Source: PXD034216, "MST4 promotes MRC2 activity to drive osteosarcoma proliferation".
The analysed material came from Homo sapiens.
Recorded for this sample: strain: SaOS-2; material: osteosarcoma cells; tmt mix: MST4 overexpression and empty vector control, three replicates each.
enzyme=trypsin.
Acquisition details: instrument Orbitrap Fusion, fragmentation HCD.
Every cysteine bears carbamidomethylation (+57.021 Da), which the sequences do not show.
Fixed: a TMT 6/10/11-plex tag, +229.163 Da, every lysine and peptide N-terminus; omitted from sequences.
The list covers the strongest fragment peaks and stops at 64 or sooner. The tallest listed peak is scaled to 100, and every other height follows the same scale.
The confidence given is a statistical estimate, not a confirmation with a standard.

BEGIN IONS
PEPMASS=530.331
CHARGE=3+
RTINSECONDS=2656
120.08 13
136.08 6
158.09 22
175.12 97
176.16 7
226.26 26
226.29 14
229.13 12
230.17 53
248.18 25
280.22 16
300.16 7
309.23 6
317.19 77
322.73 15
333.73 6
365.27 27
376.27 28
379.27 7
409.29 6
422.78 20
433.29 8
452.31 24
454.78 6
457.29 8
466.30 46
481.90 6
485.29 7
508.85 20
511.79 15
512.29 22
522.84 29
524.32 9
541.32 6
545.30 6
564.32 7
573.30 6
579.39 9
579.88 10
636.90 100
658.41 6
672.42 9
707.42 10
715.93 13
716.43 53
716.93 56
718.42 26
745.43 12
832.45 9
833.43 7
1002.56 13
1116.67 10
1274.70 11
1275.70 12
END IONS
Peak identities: y1-17 at 158.09, y1 at 175.12, y2-17 at 229.13, tag ion at 230.17, y3-17 at 300.16, y3 at 317.19, b2(2+) at 322.73, b3(2+) at 379.27, b4(2+) at 422.78, b5-18(2+) at 457.29, b5(2+) at 466.30, b6(2+) at 522.84, parent-18(3+) at 524.32, y5 at 545.30, b7(2+) at 579.39, b7(2+) M+1 at 579.88, b8(2+) at 636.90, b9(2+) at 672.42, y7 at 745.43, y8 at 832.45, y10 at 1002.56
Candidate: KGLSSILDAAR 99%
Mods: only the fixed ones; Formula: C64[13C]8H127N17[15N]2O20; Calculated monoisotopic mass: 1587.9714 Da; Share of listed intensity explained: 53%; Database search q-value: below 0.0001; Source protein: Rho guanine nucleotide exchange factor 1 (ARHGEF1, Q92888); Precursor neutral mass: 1587.971 Da; Order not shown by the fragments: none